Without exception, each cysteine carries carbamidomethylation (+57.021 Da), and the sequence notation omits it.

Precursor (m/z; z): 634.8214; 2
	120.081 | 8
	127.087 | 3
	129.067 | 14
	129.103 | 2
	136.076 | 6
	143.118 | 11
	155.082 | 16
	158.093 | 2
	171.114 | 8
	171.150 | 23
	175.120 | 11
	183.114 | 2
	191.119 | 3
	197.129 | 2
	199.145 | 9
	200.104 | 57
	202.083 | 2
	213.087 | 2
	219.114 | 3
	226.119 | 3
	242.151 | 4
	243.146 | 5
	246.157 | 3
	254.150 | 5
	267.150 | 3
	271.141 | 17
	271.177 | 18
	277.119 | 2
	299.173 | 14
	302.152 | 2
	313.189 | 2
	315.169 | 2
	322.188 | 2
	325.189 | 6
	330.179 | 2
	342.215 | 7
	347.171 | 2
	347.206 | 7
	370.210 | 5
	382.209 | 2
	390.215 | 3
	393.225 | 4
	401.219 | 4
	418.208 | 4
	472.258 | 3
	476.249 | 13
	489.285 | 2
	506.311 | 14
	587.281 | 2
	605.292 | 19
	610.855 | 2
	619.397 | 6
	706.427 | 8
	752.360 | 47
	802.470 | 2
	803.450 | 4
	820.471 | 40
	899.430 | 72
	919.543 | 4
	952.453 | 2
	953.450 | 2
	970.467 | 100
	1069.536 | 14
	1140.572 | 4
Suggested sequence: GAAVAFFEETAR (prob. 99%)
Modified residues: none; Theoretical neutral mass: 1267.6197 Da; Precursor mass error: +6.7 ppm; Share of listed intensity explained: 68%; Bonds covered: 10 of 11; Protein's organism: Homo sapiens
Fragment matches:
175.120: y1
246.157: y2
347.206: y3
476.249: y4
605.292: y5
752.360: y6
899.430: y7
970.467: y8
1069.536: y9
1140.572: y10
129.067: b2
200.104: b3
299.173: b4
370.210: b5
158.093: y1-NH3
330.179: y3-NH3
587.281: y5-H2O
952.453: y8-H2O
271.177: a4
342.215: a5
143.118: int(AV-CO)
171.114: int(AV)
191.119: int(AF-CO)
219.114: int(AF)
242.151: int(AAV)
277.119: int(FE)
313.189: int(AAVA)
120.081: F immonium

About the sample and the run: Sampled organism(s): Homo sapiens. Fragmentation type: HCD.